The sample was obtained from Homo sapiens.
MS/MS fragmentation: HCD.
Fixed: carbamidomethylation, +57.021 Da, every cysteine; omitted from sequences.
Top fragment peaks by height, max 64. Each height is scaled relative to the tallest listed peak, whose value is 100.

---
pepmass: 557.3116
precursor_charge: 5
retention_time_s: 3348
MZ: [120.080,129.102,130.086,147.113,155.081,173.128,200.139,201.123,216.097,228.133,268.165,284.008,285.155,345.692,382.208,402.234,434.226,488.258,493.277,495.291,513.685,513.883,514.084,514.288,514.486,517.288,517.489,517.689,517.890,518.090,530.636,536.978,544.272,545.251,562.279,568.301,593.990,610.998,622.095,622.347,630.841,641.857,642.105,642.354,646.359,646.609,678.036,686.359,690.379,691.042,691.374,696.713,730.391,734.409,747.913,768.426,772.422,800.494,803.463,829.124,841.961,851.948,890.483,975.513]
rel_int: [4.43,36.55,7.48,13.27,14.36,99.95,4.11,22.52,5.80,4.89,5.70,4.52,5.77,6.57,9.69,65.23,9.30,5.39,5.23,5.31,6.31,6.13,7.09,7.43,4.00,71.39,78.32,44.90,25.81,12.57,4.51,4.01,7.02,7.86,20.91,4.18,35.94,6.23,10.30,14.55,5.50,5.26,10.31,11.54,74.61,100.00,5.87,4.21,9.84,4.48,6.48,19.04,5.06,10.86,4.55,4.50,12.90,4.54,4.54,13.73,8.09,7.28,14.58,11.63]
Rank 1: SLPGLNLGSLKDKAQATLGDLKQSAEK
Estimated confidence: firm
Not ruled out: none in contention
Modifications: none
Theoretical neutral mass: 2781.5236 Da
Precursor error: -0.7 ppm
Explained intensity: 63%
Bond coverage: 16 of 26
Protein match: Complexin-3 (CPLX3, Q8WVH0)
Protein positions: 128-154
Neutral mass: 2781.522 Da
Stretches of unproven order: S1-L2, G4-L5, G8-L10, D12-K13, A14-Q15, A16-L18, S24-E26
Explained peaks: 147.113 (y1), 434.226 (y4), 562.279 (y5), 690.379 (y6), 345.692 (y6++), 803.463 (y7), 402.234 (y7++), 975.513 (y9), 488.258 (y9++), 630.841 (y12++), 730.391 (y14++), 851.948 (y16++), 568.301 (y16+++), 610.998 (y17+++), 696.713 (y20+++), 734.409 (y21+++), 772.422 (y22+++), 829.124 (y24+++), 517.288 (y25^5), 201.123 (b2), 622.347 (b19+++), 129.102 (y1-H2O), 130.086 (y1-NH3), 544.272 (y5-H2O), 545.251 (y5-NH3), 686.359 (y13-NH3++), 173.128 (a2), 268.165 (LPG internal), 285.155 (GLN internal), 382.208 (PGLN internal), 495.291 (PGLNL internal), 517.489 (y25^5 isotope), 517.689 (y25^5 2nd isotope), 517.890 (y25^5 3rd isotope)